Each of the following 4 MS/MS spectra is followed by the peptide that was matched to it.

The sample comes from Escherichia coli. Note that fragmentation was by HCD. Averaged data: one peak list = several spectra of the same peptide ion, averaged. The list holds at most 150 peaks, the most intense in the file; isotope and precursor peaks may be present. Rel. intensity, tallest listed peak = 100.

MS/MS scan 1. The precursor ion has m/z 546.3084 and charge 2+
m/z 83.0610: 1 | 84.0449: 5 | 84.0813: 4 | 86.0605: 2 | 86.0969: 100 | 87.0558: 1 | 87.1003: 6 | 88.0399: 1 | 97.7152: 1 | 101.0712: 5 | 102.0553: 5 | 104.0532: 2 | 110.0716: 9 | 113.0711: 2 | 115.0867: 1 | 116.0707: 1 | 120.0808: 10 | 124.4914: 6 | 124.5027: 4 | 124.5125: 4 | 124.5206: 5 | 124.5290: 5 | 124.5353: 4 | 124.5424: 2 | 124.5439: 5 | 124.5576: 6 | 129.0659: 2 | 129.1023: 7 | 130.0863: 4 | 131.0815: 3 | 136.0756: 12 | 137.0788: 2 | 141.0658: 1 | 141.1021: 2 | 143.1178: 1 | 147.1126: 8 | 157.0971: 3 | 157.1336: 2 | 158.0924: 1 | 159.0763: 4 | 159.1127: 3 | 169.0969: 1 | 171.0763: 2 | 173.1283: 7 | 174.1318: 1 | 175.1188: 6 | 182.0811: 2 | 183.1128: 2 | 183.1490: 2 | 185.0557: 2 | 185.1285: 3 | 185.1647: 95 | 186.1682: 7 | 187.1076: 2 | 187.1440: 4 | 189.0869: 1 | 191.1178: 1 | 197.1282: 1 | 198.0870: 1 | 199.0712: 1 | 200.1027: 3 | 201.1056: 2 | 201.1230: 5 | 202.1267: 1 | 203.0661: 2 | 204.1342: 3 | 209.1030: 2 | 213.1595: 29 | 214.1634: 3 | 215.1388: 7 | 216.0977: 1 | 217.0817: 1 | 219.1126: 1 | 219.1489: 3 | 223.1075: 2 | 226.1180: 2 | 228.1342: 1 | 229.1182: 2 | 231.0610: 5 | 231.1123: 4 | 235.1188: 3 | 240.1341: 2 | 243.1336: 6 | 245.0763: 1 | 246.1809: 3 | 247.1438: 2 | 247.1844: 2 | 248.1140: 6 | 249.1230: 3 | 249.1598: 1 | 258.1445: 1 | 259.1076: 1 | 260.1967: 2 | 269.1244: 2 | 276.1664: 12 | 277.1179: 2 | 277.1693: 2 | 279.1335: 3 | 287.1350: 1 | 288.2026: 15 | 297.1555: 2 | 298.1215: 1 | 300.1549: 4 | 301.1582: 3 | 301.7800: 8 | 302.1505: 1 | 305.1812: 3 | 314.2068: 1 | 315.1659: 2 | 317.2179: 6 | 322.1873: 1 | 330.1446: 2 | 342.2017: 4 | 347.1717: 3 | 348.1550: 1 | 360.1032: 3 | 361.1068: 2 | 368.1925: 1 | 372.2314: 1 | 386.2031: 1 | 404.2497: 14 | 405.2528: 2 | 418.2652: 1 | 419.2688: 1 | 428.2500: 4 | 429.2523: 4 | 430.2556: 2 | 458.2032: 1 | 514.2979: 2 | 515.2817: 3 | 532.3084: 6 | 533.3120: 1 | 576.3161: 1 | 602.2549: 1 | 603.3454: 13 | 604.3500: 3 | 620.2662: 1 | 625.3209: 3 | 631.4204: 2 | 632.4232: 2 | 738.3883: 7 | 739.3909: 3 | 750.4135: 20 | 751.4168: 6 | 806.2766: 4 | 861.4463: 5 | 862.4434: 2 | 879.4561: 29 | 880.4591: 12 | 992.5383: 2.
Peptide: VIEFAQSGLK, probability 99%
Backbone bonds with an ion: 9 of 9
Interpreted peaks: 86.0969 (Imm-L/I) | 185.1647 (a2) | 879.4561 (y8) | 213.1595 (b2) | 750.4135 (y7) | 404.2497 (y4) | 603.3454 (y6) | 880.4591 (y8 isotope) | 120.0808 (Imm-F) | 147.1126 (y1) | 129.1023 (y1-H2O) | 215.1388 (internal IE-CO) | 186.1682 (a2 isotope) | 87.1003 (Imm-L/I isotope) | 751.4168 (y7 isotope) | 317.2179 (y3) | 243.1336 (internal IE) | 532.3084 (y5) | 84.0449 (Imm-E-H2O) | 101.0712 (Imm-Q) | 102.0553 (Imm-E) | 861.4463 (y8-H2O) | 84.0813 (Imm-K-NH3) | 342.2017 (b3) | 130.0863 (y1-NH3) | 515.2817 (y5-NH3) | 249.1230 (internal EF-CO) | 200.1027 (internal AQ) | 214.1634 (b2 isotope) | 604.3500 (y6 isotope) | 347.1717 (internal FAQ) | 277.1179 (internal EF) | 862.4434 (y8-H2O isotope) | 330.1446 (internal EFA-H2O) | 269.1244 (internal AQS-H2O) | 992.5383 (y9) | 260.1967 (y2) | 405.2528 (y4 isotope) | 514.2979 (y5-H2O) | 259.1076 (internal EF-H2O) | 287.1350 (internal AQS) | 191.1178 (internal FA-CO) | 314.2068 (a3) | 258.1445 (y5-NH3++) | 198.0870 (internal QS-H2O) | 219.1126 (internal FA) | 386.2031 (internal QSGL) | 216.0977 (internal QS) | 348.1550 (internal EFA) | 533.3120 (y5 isotope)

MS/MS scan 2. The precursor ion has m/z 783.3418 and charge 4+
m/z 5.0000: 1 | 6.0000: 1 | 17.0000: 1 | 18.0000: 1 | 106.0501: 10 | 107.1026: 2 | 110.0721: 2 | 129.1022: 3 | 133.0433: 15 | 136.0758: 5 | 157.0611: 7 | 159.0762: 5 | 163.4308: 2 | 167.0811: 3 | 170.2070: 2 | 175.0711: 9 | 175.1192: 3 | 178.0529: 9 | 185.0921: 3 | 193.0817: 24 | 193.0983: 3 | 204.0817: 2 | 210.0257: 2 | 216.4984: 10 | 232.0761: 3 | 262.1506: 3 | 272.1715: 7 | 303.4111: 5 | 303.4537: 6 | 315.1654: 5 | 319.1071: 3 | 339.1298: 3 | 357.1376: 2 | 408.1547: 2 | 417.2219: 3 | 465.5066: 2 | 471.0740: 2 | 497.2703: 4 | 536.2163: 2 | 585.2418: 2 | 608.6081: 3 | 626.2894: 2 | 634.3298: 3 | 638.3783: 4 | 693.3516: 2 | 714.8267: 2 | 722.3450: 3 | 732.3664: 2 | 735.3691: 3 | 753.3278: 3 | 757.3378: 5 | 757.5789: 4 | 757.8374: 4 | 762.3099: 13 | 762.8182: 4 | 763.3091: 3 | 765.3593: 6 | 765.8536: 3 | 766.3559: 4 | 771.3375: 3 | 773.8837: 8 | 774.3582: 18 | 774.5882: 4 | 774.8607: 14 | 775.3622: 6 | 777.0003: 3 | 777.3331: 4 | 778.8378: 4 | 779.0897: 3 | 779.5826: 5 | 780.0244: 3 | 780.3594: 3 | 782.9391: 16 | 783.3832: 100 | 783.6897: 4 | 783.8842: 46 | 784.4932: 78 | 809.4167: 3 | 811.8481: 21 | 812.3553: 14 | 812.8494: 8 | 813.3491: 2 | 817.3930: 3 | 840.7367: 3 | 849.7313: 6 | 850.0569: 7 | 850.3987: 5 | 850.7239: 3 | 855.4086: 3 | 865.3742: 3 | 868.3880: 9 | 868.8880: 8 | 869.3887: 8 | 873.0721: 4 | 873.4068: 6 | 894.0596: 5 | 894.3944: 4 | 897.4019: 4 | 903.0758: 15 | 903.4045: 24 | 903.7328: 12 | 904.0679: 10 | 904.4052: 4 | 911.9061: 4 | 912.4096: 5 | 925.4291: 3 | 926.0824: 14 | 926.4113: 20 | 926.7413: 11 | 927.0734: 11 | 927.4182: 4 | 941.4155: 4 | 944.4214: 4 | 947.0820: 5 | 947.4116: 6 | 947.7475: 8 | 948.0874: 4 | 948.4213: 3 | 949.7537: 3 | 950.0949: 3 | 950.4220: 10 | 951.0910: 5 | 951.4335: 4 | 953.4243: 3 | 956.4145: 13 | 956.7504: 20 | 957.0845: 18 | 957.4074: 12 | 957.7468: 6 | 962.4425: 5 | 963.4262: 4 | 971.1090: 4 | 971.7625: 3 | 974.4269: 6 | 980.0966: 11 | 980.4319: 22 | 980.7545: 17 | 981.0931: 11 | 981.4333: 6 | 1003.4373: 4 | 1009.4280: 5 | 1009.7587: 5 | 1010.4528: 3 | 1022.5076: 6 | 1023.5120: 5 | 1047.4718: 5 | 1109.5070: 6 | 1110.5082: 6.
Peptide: VSC(cam)HTTC(cam)YRPTC(cam)VISTC(cam)PRPLC(cam)C(cam)ASS, probability 99%
Backbone bonds with an ion: 13 of 25
Interpreted peaks: 903.4045 (b22+++ isotope) | 193.0817 (y2) | 980.4319 (b24+++ isotope) | 811.8481 (b13++) | 956.7504 (b23+++ isotope) | 957.0845 (b23+++ 2nd isotope) | 980.7545 (b24+++ 2nd isotope) | 133.0433 (Imm-C(cam)) | 903.0758 (b22+++) | 812.3553 (b13++ isotope) | 956.4145 (b23+++) | 762.3099 (b12++) | 903.7328 (b22+++ 2nd isotope) | 957.4074 (b23+++ 3rd isotope) | 980.0966 (b24+++) | 981.0931 (b24+++ 3rd isotope) | 904.0679 (b22+++ 3rd isotope) | 950.4220 (y8) | 106.0501 (y1) | 868.3880 (b14++) | 175.0711 (y2-H2O) | 868.8880 (b14++ isotope) | 812.8494 (b13++ 2nd isotope) | 869.3887 (b14++ 2nd isotope) | 850.0569 (b21+++ isotope) | 849.7313 (b21+++) | 974.4269 (y17-H2O++) | 912.4096 (b15++ isotope) | 136.0758 (Imm-Y) | 962.4425 (b16++) | 1047.4718 (y9) | 850.3987 (b21+++ 2nd isotope) | 778.8378 (p-H2O++++) | 951.4335 (y8 isotope) | 911.9061 (b15++) | 762.8182 (b12++ isotope) | 319.1071 (internal C(cam)AS) | 763.3091 (b12++ 2nd isotope) | 779.0897 (p-NH3++++) | 953.4243 (b16-H2O++) | 417.2219 (internal YRP) | 850.7239 (b21+++ 3rd isotope) | 813.3491 (b13++ 3rd isotope) | 585.2418 (b5) | 110.0721 (Imm-H)

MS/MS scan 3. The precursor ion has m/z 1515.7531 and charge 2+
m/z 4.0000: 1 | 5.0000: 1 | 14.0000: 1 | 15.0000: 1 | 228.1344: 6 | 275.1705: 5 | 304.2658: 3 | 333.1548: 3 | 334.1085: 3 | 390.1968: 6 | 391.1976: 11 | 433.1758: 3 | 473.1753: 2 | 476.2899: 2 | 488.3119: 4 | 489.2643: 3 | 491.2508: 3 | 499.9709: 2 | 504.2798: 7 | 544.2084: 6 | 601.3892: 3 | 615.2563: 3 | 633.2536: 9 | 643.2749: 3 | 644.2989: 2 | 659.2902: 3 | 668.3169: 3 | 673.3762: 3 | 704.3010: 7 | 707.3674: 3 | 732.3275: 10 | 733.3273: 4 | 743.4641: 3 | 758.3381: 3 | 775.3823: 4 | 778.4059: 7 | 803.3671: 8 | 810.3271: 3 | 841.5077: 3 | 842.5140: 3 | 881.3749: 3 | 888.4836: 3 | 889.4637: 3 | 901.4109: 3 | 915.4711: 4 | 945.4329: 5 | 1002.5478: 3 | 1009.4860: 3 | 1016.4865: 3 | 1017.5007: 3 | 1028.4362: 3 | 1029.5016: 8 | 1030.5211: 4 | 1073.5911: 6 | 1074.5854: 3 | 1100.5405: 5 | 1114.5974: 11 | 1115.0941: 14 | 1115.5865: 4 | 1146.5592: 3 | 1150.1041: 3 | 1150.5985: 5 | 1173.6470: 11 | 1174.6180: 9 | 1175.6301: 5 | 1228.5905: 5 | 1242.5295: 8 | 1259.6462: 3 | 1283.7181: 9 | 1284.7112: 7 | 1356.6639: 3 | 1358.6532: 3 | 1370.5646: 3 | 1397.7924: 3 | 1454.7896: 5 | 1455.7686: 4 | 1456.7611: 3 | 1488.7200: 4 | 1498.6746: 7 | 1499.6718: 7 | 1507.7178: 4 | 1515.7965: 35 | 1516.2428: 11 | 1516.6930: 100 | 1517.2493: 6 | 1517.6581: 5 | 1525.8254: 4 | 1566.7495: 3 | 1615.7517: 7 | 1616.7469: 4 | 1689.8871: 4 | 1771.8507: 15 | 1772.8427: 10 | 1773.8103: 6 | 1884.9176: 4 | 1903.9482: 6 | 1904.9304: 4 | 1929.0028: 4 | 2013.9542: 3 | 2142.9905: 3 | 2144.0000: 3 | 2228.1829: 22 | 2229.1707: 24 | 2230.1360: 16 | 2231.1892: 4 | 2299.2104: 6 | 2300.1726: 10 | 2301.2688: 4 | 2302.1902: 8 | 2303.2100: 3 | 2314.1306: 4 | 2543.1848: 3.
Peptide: VQYLVDGLEEIGVVC(cam)QQAGGHAAFVDAGK, probability 99%
Backbone bonds with an ion: 19 of 28
Interpreted peaks: 1771.8507 (y18) | 391.1976 (b3) | 1772.8427 (y18 isotope) | 1029.5016 (y11) | 1615.7517 (y16) | 1499.6718 (y15-NH3) | 504.2798 (b4) | 1498.6746 (y15-H2O) | 778.4059 (y8) | 390.1968 (y4) | 228.1344 (b2) | 1100.5405 (y12) | 275.1705 (y3) | 1228.5905 (y13) | 1030.5211 (y11 isotope) | 775.3823 (b7) | 915.4711 (y9) | 1616.7469 (y16 isotope) | 1884.9176 (y19) | 1259.6462 (b11) | 2142.9905 (y21) | 707.3674 (y7) | 2144.0000 (y21 isotope) | 489.2643 (y5) | 2013.9542 (y20) | 1146.5592 (b10) | 888.4836 (b8) | 1356.6639 (y14) | 491.2508 (internal YLVD) | 476.2899 (a4)

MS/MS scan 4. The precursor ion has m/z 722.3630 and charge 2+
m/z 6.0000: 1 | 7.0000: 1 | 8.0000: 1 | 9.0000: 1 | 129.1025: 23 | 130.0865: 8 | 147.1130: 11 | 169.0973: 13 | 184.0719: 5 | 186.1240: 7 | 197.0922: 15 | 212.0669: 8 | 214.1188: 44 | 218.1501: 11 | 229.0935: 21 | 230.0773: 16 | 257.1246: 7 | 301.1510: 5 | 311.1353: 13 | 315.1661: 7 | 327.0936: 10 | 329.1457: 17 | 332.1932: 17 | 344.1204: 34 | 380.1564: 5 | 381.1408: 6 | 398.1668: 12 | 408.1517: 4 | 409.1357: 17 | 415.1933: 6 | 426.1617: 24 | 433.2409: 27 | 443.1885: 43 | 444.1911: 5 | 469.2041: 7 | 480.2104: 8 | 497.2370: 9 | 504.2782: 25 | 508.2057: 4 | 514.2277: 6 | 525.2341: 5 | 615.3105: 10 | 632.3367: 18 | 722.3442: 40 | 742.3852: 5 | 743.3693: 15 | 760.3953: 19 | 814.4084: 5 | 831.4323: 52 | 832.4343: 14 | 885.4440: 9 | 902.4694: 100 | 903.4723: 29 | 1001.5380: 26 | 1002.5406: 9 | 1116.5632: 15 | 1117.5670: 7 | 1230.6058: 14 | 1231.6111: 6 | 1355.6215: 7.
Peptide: VNNDVAAQQATNAK, probability 99%
Backbone bonds with an ion: 12 of 13
Interpreted peaks: 902.4694 (y9) | 831.4323 (y8) | 214.1188 (b2) | 443.1885 (b4) | 344.1204 (internal NND) | 903.4723 (y9 isotope) | 433.2409 (y4) | 1001.5380 (y10) | 504.2782 (y5) | 426.1617 (b4-NH3) | 129.1025 (y1-H2O) | 229.0935 (internal NN) | 760.3953 (y7) | 632.3367 (y6) | 332.1932 (y3) | 329.1457 (internal NDV) | 230.0773 (internal ND) | 1116.5632 (y11) | 743.3693 (y7-NH3) | 197.0922 (b2-NH3) | 1230.6058 (y12) | 832.4343 (y8 isotope) | 311.1353 (b3-NH3) | 147.1130 (y1) | 218.1501 (y2) | 615.3105 (y6-NH3) | 1002.5406 (y10 isotope) | 885.4440 (y9-NH3) | 130.0865 (y1-NH3) | 186.1240 (a2) | 1117.5670 (y11 isotope) | 257.1246 (internal QQ) | 315.1661 (y3-NH3) | 1231.6111 (y12 isotope) | 415.1933 (a4) | 742.3852 (y7-H2O) | 814.4084 (y8-NH3) | 444.1911 (b4 isotope) | 525.2341 (b5-NH3) | 301.1510 (internal QAT)